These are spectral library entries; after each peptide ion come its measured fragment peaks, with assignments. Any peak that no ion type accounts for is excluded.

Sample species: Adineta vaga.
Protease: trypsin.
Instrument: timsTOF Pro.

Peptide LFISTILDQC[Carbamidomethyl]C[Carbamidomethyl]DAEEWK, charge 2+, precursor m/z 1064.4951
333.195 24 y2
415.254 13 internal-ISTI
443.270 13 b4-H2O
461.279 29 b4
544.313 52 b5-H2O
562.325 69 b5
591.276 21 y4
657.398 79 b6-H2O
662.316 40 y5
675.407 100 b6
770.483 21 b7-H2O
788.493 41 b7
903.525 24 b8
937.372 21 y7
1097.394 47 y8
1225.458 14 y9
1340.493 58 y10
1453.570 29 y11
1667.688 21 y13
1754.725 23 y14
1867.828 45 y15
2014.893 15 y16
ID confidence: confident

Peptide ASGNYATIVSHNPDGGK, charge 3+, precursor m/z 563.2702
359.157 11 y4-NH3
473.231 30 y5
493.207 11 b5
587.280 72 y6
598.310 48 y12++
598.811 49 y12++ isotope
724.337 54 y7
799.882 10 y16-H2O++
811.370 100 y8
910.440 98 y9
1124.575 63 y11
1358.674 69 y13
1455.688 35 y14-NH3
1472.705 29 y14
1511.718 24 y15-H2O
1529.735 89 y15
1598.752 26 y16-H2O
1616.765 90 y16
ID confidence: confident